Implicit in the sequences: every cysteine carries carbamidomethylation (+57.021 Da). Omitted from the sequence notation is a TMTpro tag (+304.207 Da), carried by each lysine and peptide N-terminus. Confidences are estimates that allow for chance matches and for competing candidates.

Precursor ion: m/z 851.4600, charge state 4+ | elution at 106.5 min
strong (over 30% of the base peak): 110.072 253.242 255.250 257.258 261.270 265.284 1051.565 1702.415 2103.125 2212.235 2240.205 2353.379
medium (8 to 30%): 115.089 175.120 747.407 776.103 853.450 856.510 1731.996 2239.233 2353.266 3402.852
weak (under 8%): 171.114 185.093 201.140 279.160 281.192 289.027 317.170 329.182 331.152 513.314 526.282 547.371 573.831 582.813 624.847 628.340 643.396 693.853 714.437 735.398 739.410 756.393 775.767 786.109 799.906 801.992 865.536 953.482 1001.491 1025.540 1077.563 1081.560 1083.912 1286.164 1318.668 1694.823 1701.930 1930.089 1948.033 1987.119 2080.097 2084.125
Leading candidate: QLPSAGPDKNLVTGDHIPTPQDLPQR (confidence 0.90)
Precursor mass error: -13.0 ppm
Explained intensity: 22%
Bond coverage: 9 of 25
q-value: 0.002
Residues the ladder does not order: Q1-T13, D15-H16, P18-T19, L23-Q25
Peak labels:
- y(1), 175.120
- y(4), 513.314
- y(5), 628.340
- y(6), 756.393
- y(7), 853.450
- y(9), 1051.565
- y(9)++, 526.282
- y(10)++, 582.813
- b(13), 1930.089
- b(14), 1987.119
- b(16), 2239.233
- b(11)-H2O++, 856.510
- b(15)-H2O, 2084.125
- precursor++, 1701.930
- precursor, 3402.852
- imm(H), 110.072

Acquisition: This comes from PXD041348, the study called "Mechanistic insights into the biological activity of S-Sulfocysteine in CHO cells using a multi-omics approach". Species: Cricetulus griseus. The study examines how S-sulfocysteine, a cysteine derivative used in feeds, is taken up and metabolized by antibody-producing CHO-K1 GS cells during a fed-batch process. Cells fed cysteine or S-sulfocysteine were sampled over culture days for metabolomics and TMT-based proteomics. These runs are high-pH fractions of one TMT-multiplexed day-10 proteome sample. Conditions of this sample: run type: fraction series; strain: CHO-K1 GS; material: cells; extract: tryptic peptides, high pH reversed-phase fraction; fraction: fraction 2. The proteins underwent trypsin digestion. The experiment used timsTOF Pro as its mass spectrometer.